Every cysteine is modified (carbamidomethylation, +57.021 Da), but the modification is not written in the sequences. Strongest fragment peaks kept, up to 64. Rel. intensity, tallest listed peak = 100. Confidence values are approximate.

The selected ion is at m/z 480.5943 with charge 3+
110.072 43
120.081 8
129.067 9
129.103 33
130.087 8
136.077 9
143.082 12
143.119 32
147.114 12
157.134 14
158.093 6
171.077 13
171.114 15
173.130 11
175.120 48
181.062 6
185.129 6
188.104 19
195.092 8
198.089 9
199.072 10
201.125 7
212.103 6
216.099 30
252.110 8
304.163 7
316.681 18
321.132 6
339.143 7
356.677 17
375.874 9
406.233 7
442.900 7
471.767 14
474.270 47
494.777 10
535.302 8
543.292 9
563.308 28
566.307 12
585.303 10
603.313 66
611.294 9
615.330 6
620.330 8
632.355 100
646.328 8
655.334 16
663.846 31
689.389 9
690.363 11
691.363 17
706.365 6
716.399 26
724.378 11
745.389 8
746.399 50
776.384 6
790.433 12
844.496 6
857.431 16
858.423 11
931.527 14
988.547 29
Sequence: ISNHGSKIEGLER (near certain, 99%)
Elemental formula: C60H102N20O21
Precursor error: +5.7 ppm
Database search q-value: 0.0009
Assignments: 110.072: imm(H), 158.093: y1-NH3, 173.130: a2, 175.120: y1, 201.125: b2, 304.163: y2, 321.132: int(SNH-H2O), 339.143: int(SNH), 375.874: y10 3+, 442.900: y12 3+, 474.270: y4, 494.777: y9 2+, 563.308: y10 2+, 585.303: y5-H2O, 603.313: y5, 620.330: y11 2+, 655.334: y12-NH3 2+, 663.846: y12 2+, 706.365: b7-H2O, 716.399: y6, 724.378: b7, 844.496: y7, 931.527: y8, 988.547: y9

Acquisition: In terms of species, the sample is from Homo sapiens. Sample details: material: integrin adhesion complexes from keratinocytes; time: 72 h culture; extract: DTBP-crosslinked integrin adhesion complex isolation, in-gel trypsin digestion. Proteolysis: trypsin. Acquisition was done on Q Exactive HF.